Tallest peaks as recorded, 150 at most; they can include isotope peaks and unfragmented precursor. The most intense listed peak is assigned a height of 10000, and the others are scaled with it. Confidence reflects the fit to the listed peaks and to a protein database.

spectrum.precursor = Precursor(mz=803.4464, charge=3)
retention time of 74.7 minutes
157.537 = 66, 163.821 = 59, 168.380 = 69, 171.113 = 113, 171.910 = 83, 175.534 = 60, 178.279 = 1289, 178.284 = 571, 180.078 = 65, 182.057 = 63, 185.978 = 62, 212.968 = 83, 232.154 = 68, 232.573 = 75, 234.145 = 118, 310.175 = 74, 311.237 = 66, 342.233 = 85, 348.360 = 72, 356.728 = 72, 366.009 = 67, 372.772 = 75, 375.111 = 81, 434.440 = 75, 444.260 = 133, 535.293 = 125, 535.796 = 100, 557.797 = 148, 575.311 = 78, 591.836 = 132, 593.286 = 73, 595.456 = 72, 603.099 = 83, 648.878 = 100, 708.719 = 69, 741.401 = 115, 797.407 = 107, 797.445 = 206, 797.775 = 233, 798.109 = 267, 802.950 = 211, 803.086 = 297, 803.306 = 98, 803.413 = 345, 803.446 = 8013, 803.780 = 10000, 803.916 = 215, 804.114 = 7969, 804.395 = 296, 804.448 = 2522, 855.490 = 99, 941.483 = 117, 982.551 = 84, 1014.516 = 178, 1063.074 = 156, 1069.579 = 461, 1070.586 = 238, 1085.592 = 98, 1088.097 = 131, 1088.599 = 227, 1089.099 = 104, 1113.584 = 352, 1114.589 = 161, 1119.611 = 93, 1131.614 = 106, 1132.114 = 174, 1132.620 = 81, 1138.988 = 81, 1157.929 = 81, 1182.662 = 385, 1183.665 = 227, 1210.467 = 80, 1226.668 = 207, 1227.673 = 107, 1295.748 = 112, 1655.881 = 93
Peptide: GLLMGARGNSGVILSQLFRGFSK
P(correct): 90%
Next best: none in contention
Calculated monoisotopic mass: 2407.3158 Da
Cleavages seen: 10 of 22
Observed mass: 2407.317 Da
Residues the ladder does not order: G1-L2, M4-G11, Q16-L17, F18-F21
Fragment matches:
171.113 b2
234.145 y2
535.293 y9^2+
535.796 y9^2+ isotope
591.836 y10^2+
741.401 y6
797.445 precursor-H2O^3+
797.775 precursor-H2O^3+ isotope
798.109 precursor-H2O^3+ 2nd isotope
803.446 precursor^3+
803.780 precursor^3+ isotope
804.114 precursor^3+ 2nd isotope
804.448 precursor^3+ 3rd isotope
982.551 y8
1014.516 b11
1063.074 y20^2+
1069.579 y9
1070.586 y9 isotope
1085.592 a12
1088.097 b21^2+
1088.599 b21^2+ isotope
1089.099 b21^2+ 2nd isotope
1113.584 b12
1114.589 b12 isotope
1119.611 y21^2+
1131.614 b22^2+
1132.114 b22^2+ isotope
1132.620 b22^2+ 2nd isotope
1182.662 y10
1183.665 y10 isotope
1226.668 b13
1227.673 b13 isotope
1295.748 y11

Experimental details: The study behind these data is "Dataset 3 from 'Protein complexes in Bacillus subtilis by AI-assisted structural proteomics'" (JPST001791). The biological material was derived from Bacillus subtilis subsp. subtilis str. 168. The sample: strain: 168; material: cells, soluble proteome; treatment: in-cell crosslinking with DSSO; extract: crosslinked peptides enriched by cation exchange and size exclusion chromatography. Digestion was done with trypsin. MS used: Orbitrap Fusion Lumos.